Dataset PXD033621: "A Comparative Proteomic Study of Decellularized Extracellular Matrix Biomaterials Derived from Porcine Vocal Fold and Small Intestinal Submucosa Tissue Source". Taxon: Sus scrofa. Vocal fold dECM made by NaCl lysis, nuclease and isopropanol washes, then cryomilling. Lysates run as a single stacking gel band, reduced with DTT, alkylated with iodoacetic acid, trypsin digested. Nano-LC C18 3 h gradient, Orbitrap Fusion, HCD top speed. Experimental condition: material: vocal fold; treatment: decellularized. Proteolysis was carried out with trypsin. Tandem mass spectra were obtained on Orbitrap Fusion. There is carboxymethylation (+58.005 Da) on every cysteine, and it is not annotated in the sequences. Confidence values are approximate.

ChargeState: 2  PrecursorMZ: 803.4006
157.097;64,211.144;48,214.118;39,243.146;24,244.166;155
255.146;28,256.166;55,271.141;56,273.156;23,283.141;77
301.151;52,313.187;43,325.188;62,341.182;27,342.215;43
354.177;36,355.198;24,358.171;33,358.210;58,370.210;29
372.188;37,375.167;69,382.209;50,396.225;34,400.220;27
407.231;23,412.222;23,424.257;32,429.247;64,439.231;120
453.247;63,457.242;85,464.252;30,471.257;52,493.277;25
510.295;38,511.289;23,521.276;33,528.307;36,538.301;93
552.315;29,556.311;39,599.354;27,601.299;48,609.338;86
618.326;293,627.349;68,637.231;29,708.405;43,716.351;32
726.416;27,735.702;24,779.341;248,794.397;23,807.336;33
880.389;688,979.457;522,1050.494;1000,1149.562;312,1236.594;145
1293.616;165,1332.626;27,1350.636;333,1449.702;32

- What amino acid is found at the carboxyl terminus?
  Lysine, K.

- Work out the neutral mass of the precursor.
  In daltons, 1604.787, from (m/z − 1.00728) × 2.

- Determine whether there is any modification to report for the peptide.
  No, none.

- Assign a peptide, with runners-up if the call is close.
  GVVGGSVAVTCPYNPK
Est. probability: 0.99

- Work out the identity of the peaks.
  157.097 -> b2 | 214.118 -> internal VGG | 244.166 -> y2 | 256.166 -> b3 | 301.151 -> internal VGGS | 313.187 -> b4 | 341.182 -> y3-17 | 342.215 -> a5 | 358.210 -> y3 | 370.210 -> b5 | 375.167 -> internal PYN | 429.247 -> a6 | 439.231 -> b6-18 | 457.242 -> b6 | 521.276 -> y4 | 538.301 -> b7-18 | 556.311 -> b7 | 599.354 -> a8 | 601.299 -> y5-17 | 609.338 -> b8-18 | 618.326 -> y5 | 627.349 -> b8 | 708.405 -> b9-18 | 716.351 -> y14-18^2 | 726.416 -> b9 | 779.341 -> y6 | 794.397 -> parent-18^2 | 880.389 -> y7 | 979.457 -> y8 | 1050.494 -> y9 | 1149.562 -> y10 | 1236.594 -> y11 | 1293.616 -> y12 | 1332.626 -> y13-18 | 1350.636 -> y13 | 1449.702 -> y14